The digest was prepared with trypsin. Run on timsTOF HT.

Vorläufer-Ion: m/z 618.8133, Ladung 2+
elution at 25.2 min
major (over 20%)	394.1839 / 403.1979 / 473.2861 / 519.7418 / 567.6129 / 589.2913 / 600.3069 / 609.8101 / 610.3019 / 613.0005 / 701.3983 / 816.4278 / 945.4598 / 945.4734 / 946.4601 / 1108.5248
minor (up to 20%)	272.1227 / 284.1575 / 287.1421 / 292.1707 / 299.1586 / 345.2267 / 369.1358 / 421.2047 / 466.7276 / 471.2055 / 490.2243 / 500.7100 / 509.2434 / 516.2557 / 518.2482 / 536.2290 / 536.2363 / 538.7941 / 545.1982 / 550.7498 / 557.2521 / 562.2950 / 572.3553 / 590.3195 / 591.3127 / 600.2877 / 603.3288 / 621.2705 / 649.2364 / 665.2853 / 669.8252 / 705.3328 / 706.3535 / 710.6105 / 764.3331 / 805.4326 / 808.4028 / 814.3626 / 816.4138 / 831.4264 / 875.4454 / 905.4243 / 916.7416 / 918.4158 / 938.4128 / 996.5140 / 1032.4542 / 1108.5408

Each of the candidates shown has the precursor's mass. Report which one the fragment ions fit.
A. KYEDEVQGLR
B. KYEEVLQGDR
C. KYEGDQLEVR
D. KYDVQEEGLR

The peptide is KYEDEVQGLR (A).

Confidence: very strong, 99%
Assignments: 292.1707: b2, 345.2267: y3, 403.1979: b3-H2O, 421.2047: b3, 473.2861: y4, 536.2363: b4, 572.3553: y5, 609.8101: precursor-H2O++, 610.3019: precursor-NH3++, 665.2853: b5, 701.3983: y6, 764.3331: b6, 816.4278: y7, 945.4598: y8, 946.4601: y8 M+1, 1108.5248: y9